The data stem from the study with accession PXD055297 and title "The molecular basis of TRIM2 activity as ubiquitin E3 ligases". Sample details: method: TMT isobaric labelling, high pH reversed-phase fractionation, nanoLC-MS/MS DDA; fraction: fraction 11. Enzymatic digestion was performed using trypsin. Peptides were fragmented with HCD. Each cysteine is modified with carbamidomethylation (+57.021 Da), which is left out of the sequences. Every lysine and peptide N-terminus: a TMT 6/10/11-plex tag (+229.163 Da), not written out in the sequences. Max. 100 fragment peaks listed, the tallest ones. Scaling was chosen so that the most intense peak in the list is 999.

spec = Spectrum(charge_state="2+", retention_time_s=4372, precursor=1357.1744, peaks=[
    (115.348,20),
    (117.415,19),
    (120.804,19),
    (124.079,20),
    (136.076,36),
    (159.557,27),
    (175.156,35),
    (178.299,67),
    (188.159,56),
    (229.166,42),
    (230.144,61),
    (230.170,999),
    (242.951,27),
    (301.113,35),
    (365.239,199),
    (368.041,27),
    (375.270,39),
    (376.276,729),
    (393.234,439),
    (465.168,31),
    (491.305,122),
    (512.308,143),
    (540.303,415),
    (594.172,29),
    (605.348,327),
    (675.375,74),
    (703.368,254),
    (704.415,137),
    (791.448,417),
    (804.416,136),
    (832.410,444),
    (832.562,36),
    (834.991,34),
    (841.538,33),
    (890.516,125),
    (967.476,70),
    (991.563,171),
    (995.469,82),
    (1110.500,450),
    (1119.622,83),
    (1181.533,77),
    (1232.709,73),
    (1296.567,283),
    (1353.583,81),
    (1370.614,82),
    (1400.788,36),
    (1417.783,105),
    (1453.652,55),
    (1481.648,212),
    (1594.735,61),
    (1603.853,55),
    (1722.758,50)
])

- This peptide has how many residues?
  Residue count: 19.

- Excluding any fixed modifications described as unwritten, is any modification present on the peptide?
  None to report.

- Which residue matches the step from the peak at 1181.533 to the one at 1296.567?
  Between the peaks lies a gap of 115.034, matching aspartate (D), for which the residue mass is 115.027.

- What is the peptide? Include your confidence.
  YFYEYDADGQLQTVSVNDK, probability 99%

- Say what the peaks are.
  136.076 [imm. Y], 230.170 [cleaved tag], 301.113 [DGQ internal], 365.239 [a1], 376.276 [y1], 393.234 [b1], 491.305 [y2], 512.308 [a2], 540.303 [b2], 605.348 [y3], 675.375 [a3], 703.368 [b3], 704.415 [y4], 791.448 [y5], 804.416 [a4], 832.410 [b4], 890.516 [y6], 967.476 [a5], 991.563 [y7], 995.469 [b5], 1110.500 [b6], 1119.622 [y8], 1181.533 [b7], 1232.709 [y9], 1296.567 [b8], 1353.583 [b9], 1417.783 [y11], 1453.652 [a10], 1481.648 [b10], 1594.735 [b11], 1603.853 [y13]

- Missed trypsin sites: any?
  Missed cleavages: none.

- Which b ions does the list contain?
  b1, b2, b3, b4, b5, b6, b7, b8, b9, b10 and b11.

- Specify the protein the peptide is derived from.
  Teneurin-1 (TENM1, Q9UKZ4, Homo sapiens), residues 2149 to 2167; the same sequence is also encoded elsewhere (other genes: 1).

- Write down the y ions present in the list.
  y1, y2, y3, y4, y5, y6, y7, y8, y9, y11 and y13.